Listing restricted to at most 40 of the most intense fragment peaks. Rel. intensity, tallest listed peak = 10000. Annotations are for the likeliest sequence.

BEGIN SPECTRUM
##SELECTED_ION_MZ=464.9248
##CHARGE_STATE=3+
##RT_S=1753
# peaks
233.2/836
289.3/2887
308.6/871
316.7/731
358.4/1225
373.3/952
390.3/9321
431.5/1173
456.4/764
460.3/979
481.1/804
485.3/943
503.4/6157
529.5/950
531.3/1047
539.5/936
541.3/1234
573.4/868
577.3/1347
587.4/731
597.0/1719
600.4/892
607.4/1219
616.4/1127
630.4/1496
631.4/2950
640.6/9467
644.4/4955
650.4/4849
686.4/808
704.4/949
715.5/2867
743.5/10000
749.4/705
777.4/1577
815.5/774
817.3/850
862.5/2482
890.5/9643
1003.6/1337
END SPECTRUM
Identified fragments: y3 289.3, y6-H2O²⁺ 316.7, y4-NH3 373.3, y4 390.3, y5-H2O 485.3, y5 503.4, y10²⁺ 539.5, b5 573.4, y11²⁺ 597.0, y12-H2O²⁺ 631.4, y12²⁺ 640.6, b6 644.4, y6 650.4, b7 743.5, y7 749.4, b8 890.5, b9 1003.6
Peptide call: ISDRTAVFLTGGR
Estimated probability: 99%
Mods: none
Calculated mass: 1391.7521 Da
Intensity explained: 72%
Cleavages seen: 9 of 12
Observed mass: 1391.753 Da

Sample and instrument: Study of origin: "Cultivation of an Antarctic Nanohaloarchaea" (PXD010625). Conditions of this sample: run type: fraction series; organism: Candidatus Nanohaloarchaeum antarcticus with Halorubrum lacusprofundi (enrichment co-culture); material: cells (whole cell protein extract); extract: SDS-PAGE gel slice, in-gel trypsin digest; fraction: gel slice below 52 kDa. Enzyme used for proteolysis: trypsin. Spectra from Orbitrap Fusion Lumos. Fragment m/z values are accurate only to about 0.5.